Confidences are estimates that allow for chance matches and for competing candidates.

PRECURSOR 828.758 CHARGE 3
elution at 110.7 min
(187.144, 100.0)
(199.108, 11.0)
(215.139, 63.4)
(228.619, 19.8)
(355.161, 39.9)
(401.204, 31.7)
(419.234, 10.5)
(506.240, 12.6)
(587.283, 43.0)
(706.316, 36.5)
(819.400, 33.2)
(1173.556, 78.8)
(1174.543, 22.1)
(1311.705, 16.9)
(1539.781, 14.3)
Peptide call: TLADISSEKGPVLPEQLAEAAGC[+57.0215]K [very likely, 90%]
PTMs: carbamidomethylation on C23
Chemical formula: C106H178N28O38S
Theoretical neutral mass: 2483.2578 Da
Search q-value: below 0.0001
Protein's organism: Caenorhabditis elegans
Precursor neutral mass: 2483.252 Da
Labelled peaks:
187.144 a2
215.139 b2
355.161 int(PEQ)
401.204 b4
506.240 y5
587.283 y11++
706.316 y7
819.400 y8
1173.556 y11
1311.705 b13
1539.781 y15

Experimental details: Organism: Caenorhabditis elegans. The sample: material: whole animals, neuronal proteins labelled by TurboID; genotype: pan-neuronal pkc-1(A160E) gain of function; pan-neuronal TurboID; time: young adult; extract: streptavidin-enriched proteins, total peptides. Peptides were produced with trypsin as the protease. Run on Q Exactive HF, fragmented with HCD.